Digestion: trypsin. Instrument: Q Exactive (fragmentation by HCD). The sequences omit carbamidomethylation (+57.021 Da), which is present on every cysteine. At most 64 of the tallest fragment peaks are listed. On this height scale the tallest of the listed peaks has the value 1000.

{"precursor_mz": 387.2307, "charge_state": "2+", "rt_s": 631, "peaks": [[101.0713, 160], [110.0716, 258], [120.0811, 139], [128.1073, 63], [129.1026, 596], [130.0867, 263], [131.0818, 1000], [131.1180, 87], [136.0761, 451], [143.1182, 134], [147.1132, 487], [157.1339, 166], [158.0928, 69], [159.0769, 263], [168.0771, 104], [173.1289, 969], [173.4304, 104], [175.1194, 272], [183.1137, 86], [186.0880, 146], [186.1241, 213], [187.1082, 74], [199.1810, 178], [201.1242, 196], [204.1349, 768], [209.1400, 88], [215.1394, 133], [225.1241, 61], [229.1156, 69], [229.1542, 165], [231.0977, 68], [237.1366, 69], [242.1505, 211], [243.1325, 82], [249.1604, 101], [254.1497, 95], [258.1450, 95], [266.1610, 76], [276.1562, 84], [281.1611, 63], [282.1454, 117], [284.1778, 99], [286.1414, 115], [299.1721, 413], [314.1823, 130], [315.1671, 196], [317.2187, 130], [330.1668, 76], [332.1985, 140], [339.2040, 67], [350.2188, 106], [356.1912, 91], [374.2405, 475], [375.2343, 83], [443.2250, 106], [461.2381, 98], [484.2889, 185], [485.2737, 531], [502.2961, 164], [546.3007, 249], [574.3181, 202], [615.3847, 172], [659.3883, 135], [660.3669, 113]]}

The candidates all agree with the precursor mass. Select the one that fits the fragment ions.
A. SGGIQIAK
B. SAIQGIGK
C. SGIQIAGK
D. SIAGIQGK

B fits best. A count of matched b and y ions gives 3 for A, 7 for B, 3 for C and 5 for D.

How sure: 99%
Assignments: 147.1132 [y(1)] | 204.1349 [y(2)] | 317.2187 [y(3)] | 374.2405 [y(4)] | 502.2961 [y(5)] | 615.3847 [y(6)] | 159.0769 [b(2)] | 129.1026 [y(1)-H2O] | 130.0867 [y(1)-NH3] | 186.1241 [y(2)-H2O] | 187.1082 [y(2)-NH3] | 485.2737 [y(5)-NH3] | 254.1497 [b(3)-H2O] | 131.0818 [a(2)] | 299.1721 [internal-IQG] | 356.1912 [internal-QGIG] | 101.0713 [Imm-Q]